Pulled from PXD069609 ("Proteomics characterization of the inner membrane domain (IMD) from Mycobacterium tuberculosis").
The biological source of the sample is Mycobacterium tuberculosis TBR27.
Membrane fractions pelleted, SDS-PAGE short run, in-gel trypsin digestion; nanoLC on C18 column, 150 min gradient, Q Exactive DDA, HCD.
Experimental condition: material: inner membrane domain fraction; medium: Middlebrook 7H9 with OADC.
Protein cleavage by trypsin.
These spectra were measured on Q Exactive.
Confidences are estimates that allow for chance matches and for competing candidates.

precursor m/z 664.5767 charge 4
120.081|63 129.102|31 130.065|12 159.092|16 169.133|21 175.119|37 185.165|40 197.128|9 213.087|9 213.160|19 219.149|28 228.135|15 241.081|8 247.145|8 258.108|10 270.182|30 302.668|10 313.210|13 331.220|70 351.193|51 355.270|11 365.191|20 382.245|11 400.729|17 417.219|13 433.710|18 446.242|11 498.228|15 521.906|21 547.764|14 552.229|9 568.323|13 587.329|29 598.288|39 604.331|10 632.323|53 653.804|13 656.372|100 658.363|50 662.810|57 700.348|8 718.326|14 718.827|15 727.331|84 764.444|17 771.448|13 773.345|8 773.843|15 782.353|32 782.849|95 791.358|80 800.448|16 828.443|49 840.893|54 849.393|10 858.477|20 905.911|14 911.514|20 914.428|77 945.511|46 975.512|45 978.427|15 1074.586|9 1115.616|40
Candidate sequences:
- KLGM[Oxidation]WPVFVQEETVEYEQDRR, confident, 98%
Formula: C118H179N31O37S
Calculated mass: 2654.2799 Da
Precursor error: -0.8 ppm
Backbone bonds with an ion: 14 of 20
Order not shown by the fragments: K1-M4, Y16-D19
Ions assigned:
120.081 → F immonium
159.092 → W immonium
169.133 → internal PV-CO
175.119 → y_1
197.128 → internal PV
219.149 → internal VF-CO
228.135 → internal VQ
247.145 → internal VF
258.108 → internal QE
313.210 → y_2-H2O
331.220 → y_2
365.191 → b_6++
382.245 → b_4-CH4SO
433.710 → y_6++
446.242 → b_4
498.228 → y_7++
547.764 → y_8++
568.323 → b_5-CH4SO
598.288 → y_9++
604.331 → a_5
632.323 → b_5
653.804 → y_10-H2O++
662.810 → y_10++
718.326 → y_11-H2O++
718.827 → y_11-H2O++ isotope
727.331 → y_11++
764.444 → b_7-CH4SO
782.353 → y_12-H2O++
782.849 → y_12-NH3++
791.358 → y_12++
800.448 → a_7
828.443 → b_7
840.893 → y_13++
905.911 → y_14-NH3++
911.514 → b_8-CH4SO
914.428 → y_14++
975.512 → b_8
978.427 → y_7-NH3
1074.586 → b_9
Probable second peptide in the scan: VIGLSSIAGIAGNR (2+, m/z 664.39): b_2 213.160, b_3 270.182, y_4 417.219, y_6 587.329, y_7 658.363, y_8 771.448, y_9 858.477, y_10 945.511, y_12 1115.616